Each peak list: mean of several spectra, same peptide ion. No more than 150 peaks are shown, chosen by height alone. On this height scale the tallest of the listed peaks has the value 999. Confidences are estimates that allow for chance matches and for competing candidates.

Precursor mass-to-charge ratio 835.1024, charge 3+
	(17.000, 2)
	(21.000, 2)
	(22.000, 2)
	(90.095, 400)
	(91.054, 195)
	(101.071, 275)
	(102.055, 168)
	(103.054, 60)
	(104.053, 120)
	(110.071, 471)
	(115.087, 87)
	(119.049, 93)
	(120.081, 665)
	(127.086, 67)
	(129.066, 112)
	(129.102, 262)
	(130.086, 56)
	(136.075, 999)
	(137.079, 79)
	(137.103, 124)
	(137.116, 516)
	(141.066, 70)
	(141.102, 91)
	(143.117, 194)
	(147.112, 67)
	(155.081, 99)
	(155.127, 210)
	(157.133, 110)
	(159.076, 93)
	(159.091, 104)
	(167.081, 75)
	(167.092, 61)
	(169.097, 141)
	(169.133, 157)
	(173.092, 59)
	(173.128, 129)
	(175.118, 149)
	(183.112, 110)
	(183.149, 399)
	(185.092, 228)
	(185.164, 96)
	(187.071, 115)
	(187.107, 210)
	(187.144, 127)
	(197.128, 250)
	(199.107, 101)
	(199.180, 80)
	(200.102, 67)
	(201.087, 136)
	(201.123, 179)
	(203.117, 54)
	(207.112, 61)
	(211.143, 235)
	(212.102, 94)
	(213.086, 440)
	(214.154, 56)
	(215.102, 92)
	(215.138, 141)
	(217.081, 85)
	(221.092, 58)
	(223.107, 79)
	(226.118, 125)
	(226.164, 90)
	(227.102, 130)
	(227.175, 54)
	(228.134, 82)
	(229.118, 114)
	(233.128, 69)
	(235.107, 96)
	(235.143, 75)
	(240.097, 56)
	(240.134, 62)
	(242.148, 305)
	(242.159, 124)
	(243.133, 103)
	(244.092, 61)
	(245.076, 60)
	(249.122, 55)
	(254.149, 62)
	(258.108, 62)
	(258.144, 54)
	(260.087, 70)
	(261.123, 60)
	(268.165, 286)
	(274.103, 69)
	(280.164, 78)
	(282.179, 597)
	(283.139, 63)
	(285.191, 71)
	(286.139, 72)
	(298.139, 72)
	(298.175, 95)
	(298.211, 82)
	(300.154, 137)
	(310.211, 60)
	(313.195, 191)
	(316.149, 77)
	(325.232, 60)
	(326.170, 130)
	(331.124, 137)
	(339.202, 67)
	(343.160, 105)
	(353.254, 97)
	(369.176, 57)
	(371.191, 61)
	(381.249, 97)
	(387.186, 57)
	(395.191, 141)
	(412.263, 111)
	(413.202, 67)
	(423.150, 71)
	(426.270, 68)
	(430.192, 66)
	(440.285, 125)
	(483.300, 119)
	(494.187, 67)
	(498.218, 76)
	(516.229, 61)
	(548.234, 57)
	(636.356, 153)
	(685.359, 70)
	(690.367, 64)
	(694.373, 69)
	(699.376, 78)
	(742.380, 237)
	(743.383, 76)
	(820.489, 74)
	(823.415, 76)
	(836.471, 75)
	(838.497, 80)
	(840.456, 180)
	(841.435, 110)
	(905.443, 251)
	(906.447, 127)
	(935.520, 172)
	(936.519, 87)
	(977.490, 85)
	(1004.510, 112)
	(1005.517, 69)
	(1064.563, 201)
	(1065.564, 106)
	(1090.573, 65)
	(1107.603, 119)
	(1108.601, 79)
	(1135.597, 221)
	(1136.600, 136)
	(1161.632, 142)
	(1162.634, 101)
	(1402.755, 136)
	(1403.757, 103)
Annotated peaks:
- 101.07: a2
- 102.06: immonium E
- 129.07: b2
- 130.09: y1-H2O
- 136.08: immonium Y
- 137.08: immonium Y isotope
- 203.12: y4++
- 214.15: a3
- 242.15: b3
- 285.19: a4
- 313.20: b4
- 426.27: b5
- 636.36: b7-H2O
- 1090.57: b22-H2O++
Top candidate: GALALVER(+0.98)N(+0.98)EAPLGIVYGSDAVASK(+0.98)
Conf.: low

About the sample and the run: The biological source of the sample is Escherichia coli. The spectra were recorded with HCD fragmentation.